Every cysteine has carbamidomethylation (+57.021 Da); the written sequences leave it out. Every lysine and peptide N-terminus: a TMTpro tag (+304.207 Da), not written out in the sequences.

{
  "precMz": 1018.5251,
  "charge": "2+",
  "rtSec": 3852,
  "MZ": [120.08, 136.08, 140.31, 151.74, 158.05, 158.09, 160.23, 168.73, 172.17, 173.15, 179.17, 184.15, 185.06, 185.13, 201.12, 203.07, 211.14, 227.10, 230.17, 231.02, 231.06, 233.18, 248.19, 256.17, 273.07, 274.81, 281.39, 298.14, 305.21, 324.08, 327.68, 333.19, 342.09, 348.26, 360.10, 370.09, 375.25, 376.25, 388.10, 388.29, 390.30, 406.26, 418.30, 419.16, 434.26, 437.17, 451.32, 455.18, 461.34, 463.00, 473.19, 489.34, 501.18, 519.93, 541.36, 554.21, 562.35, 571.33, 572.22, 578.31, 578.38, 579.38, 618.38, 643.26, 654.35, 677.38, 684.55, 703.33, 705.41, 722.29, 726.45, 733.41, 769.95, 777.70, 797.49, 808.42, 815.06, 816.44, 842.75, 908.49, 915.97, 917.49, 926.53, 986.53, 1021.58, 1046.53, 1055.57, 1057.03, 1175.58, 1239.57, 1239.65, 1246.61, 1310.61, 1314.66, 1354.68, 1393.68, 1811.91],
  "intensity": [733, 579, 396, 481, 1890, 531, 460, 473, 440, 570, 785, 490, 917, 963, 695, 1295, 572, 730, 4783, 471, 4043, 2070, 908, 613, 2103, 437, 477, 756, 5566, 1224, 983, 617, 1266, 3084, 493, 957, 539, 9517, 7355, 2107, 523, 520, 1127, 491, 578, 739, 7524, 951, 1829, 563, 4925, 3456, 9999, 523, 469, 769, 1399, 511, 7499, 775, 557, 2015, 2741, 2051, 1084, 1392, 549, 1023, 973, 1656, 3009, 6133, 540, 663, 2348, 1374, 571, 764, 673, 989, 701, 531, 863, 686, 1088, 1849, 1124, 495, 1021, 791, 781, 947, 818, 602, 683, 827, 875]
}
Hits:
1. AIEDM(ox)TEEAFQK	almost certain
Chemical formula: C76[13C]14H144N16[15N]4O30S | Error: -3.6 ppm | Intensity explained: 40% | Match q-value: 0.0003 | From protein: Insulin-degrading enzyme (Ide, P35559) | Position in protein: 873-884 | Species: Rattus norvegicus | Neutral mass: 2035.036 Da
Fragment annotation:
| m/z | ion |
|---|---|
| 120.08 | immonium F |
| 305.21 | whole tag |
| 348.26 | a1 |
| 376.25 | b1 |
| 451.32 | y1 |
| 461.34 | a2 |
| 489.34 | b2 |
| 562.35 | y2-NH3 |
| 579.38 | y2 |
| 618.38 | b3 |
| 705.41 | a4 |
| 726.45 | y3 |
| 733.41 | b4 |
| 797.49 | y4 |
| 816.44 | b5-CH4SO |
| 917.49 | b6-CH4SO |
| 926.53 | y5 |
| 986.53 | prec-CH4SO++ |
| 1046.53 | b7-CH4SO |
| 1055.57 | y6 |
| 1175.58 | b8-CH4SO |
| 1239.57 | b8 |
| 1239.65 | y8-CH4SO |
| 1246.61 | b9-CH4SO |
| 1310.61 | b9 |
| 1354.68 | y9-CH4SO |
| 1393.68 | b10-CH4SO |

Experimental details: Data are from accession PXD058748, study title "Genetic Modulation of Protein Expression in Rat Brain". Organism: Rattus norvegicus. The sample: material: whole brain. Protein digestion was performed with trypsin. Spectra were acquired by HCD fragmentation; the instrument was Orbitrap Fusion.